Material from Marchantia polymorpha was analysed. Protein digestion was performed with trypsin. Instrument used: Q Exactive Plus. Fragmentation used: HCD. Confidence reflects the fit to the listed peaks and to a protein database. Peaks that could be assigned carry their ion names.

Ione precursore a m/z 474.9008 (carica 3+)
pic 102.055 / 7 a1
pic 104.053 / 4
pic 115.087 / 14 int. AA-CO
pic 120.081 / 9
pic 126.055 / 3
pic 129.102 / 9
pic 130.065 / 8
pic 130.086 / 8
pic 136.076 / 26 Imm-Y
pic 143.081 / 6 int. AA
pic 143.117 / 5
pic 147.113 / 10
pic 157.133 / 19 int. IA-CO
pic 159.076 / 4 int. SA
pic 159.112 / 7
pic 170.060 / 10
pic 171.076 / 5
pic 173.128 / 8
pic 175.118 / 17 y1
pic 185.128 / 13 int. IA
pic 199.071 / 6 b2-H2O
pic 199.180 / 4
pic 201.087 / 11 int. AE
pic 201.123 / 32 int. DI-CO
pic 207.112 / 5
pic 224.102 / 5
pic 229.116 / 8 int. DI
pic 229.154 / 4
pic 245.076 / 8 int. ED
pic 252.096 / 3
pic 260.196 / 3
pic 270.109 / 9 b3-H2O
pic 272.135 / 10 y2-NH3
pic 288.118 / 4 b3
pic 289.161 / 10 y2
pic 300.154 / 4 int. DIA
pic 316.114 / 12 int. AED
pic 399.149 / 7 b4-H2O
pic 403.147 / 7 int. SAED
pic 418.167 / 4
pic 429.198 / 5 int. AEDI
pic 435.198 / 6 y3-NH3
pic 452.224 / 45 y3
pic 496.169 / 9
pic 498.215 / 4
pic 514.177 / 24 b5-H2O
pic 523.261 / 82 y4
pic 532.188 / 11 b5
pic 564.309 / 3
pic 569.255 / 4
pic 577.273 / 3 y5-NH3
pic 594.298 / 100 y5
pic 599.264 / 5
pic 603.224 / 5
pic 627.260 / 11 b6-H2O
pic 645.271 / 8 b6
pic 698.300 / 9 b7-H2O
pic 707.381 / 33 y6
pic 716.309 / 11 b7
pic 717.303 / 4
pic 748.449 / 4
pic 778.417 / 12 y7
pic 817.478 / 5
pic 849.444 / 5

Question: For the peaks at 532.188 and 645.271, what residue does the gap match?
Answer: Spacing 113.083 -> leucine or isoleucine (L/I), residue mass 113.084.

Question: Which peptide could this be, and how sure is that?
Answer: ESAEDIALAAYNR 0.99